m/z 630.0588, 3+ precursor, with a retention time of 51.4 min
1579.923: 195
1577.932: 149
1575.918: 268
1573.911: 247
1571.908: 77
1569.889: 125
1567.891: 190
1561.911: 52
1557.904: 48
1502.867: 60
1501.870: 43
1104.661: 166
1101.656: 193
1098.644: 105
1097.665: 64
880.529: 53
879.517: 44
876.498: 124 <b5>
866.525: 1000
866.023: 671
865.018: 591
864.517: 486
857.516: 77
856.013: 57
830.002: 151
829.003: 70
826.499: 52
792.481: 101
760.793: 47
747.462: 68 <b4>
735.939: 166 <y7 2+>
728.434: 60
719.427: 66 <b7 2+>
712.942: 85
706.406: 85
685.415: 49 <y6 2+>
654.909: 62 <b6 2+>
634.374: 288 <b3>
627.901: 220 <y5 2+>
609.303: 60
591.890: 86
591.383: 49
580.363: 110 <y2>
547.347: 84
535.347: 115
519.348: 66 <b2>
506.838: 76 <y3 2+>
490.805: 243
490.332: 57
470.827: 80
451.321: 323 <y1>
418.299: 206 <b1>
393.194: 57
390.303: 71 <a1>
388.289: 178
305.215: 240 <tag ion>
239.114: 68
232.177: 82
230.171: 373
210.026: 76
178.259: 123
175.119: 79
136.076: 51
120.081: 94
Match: [+304.2071]-LTDLEK[+304.2071]EK[+304.2071]
Estimated confidence: confident
Runners-up: nothing close
Modifications: a TMTpro tag on the N-terminus, a TMTpro tag on K6 and a TMTpro tag on K8 | Elemental formula: C66[13C]21H149N13[15N]6O25 | Precursor mass error: +2.5 ppm | Matched intensity: 22% | Cleavages seen: 7 of 7 | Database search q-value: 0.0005 | From protein: Rho-associated protein kinase 2 (Rock2, P70336) | Taxon: Mus musculus | Order taken from the database: none

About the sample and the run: Sampled organism(s): Mus musculus. Recorded for this sample: material: heart. enzyme=trypsin. Mass spectrometer: Orbitrap Fusion Lumos. Fragmentation method: HCD.